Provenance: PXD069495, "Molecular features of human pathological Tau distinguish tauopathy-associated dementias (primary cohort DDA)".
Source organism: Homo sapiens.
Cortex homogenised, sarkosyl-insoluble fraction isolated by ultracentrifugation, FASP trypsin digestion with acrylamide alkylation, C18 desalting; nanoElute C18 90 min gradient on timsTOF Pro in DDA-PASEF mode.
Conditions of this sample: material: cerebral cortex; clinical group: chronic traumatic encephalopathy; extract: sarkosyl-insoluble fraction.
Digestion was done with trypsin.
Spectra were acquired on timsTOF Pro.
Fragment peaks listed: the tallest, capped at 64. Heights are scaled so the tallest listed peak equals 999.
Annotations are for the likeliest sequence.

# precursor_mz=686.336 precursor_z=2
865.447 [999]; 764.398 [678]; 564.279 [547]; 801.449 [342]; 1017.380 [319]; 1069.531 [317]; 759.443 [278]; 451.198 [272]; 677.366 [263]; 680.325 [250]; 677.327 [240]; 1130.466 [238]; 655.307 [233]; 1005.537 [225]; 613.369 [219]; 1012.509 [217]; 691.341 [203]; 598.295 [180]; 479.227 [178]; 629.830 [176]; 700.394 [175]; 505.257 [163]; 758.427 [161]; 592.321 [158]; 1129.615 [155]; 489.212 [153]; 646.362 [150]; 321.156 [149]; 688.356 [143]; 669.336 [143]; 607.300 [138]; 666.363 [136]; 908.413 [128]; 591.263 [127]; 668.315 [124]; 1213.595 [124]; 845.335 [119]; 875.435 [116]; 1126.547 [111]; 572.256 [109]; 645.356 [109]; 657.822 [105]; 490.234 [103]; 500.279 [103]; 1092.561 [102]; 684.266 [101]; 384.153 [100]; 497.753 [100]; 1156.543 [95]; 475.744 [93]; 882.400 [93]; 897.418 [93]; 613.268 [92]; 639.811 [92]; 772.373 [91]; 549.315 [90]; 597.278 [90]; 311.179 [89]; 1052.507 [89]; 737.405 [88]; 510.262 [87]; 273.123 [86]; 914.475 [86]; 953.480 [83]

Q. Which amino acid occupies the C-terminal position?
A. R, that is, arginine.

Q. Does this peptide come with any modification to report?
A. Yes. To be listed: oxidation on M11.

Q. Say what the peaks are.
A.
- 451.198: y_3
- 564.279: y_4
- 677.366: y_5
- 764.398: y_6
- 865.447: y_7
- 1012.509: y_8
- 1069.531: y_9
- 1213.595: y_11
- 607.300: y_11(2+)
- 657.822: y_12(2+)
- 613.369: y_5-CH4SO
- 700.394: y_6-CH4SO
- 801.449: y_7-CH4SO
- 497.753: y_8-H2O(2+)
- 1005.537: y_9-CH4SO
- 1052.507: y_9-NH3
- 598.295: y_11-H2O(2+)
- 489.212: b_6-H2O
- 677.327: prec-H2O(2+)

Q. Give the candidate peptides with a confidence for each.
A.
- GTGSGFTSLLM[Oxidation]ER [99%]

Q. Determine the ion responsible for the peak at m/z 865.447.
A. The identity of the m/z 865.447 peak is y_7: the last 7 residues (TSLLMER), charge 1+.

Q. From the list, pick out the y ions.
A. y3, y4, y5, y6, y7, y8, y9, y11 and y12.